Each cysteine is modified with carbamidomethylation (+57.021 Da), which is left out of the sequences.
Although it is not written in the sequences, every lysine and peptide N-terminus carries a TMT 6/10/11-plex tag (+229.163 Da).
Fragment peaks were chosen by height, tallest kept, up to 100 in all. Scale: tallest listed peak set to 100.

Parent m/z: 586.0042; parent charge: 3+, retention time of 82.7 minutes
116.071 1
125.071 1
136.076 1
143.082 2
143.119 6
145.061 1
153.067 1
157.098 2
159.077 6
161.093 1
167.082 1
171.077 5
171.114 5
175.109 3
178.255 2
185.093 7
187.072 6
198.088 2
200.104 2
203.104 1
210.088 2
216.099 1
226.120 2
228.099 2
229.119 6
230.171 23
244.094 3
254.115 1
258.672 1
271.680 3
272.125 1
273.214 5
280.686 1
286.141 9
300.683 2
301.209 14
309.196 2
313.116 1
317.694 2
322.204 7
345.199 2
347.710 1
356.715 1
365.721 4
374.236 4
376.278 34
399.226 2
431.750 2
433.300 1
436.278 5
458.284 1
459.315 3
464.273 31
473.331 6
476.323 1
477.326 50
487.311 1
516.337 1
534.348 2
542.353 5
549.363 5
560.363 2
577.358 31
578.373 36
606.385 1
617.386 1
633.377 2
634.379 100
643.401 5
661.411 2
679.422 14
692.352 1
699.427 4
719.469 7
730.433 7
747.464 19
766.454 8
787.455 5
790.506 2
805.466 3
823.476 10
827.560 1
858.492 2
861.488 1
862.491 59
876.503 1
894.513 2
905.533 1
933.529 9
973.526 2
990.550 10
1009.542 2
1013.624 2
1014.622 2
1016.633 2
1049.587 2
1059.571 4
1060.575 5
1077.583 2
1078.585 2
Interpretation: AYLGIDAGSTTTK
Assignment confidence: 0.99
Modifications: only the fixed ones
Molecular formula: C72[13C]8H132N16[15N]2O25
Calculated mass: 1754.9820 Da
Mass error: +5.0 ppm
Explained intensity: 83%
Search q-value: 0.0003
Source protein: CoA-substrate-specific enzyme activase (Dhaf_2933, B8FYN3)
Location: 320-332
Protein's organism: Desulfitobacterium hafniense
Peak assignments:
ion	m/z
b4	634.379
b6	862.491
y2	477.326
y3	578.373
y1	376.278
b3	577.358
b2	464.273
cleaved tag	230.171
b5	747.464
y4	679.422
b1	301.209
b8	990.550
y6	823.476
int. GID	286.141
b7	933.529
y5	766.454
a5	719.469
int. TT-H2O	185.093
int. DA-CO	159.077
int. LG-CO	143.119
int. DA	187.072
int. ID	229.119
a2	436.278
a1	273.214
a3	549.363
int. LG	171.114
b9-H2O iso1	1060.575
b9-H2O	1059.571
int. DAG	244.094
y6-H2O	805.466
y2-H2O	459.315
int. TT-CO	175.109
b9 iso1	1078.585
b9	1077.583
y3-H2O	560.363
int. AGS-H2O	198.088
int. LGID	399.226
y4-H2O	661.411
y7	894.513
y8	1009.542
a9	1049.587
int. GS	145.061
int. TT	203.104
a7	905.533
y3-H2O(2+)	280.686
y7-H2O	876.503
Imm-Y	136.076
a4	606.385
int. AGS	216.099

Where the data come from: This sample is of Desulfitobacterium hafniense DCB-2 origin. Experimental condition: strain: DCB-2; material: cells; extract: OFF-Gel peptide fraction; fraction: 06. Cleavage enzyme: trypsin. The mass spectrometer used was Orbitrap Fusion Lumos, with HCD as the fragmentation method.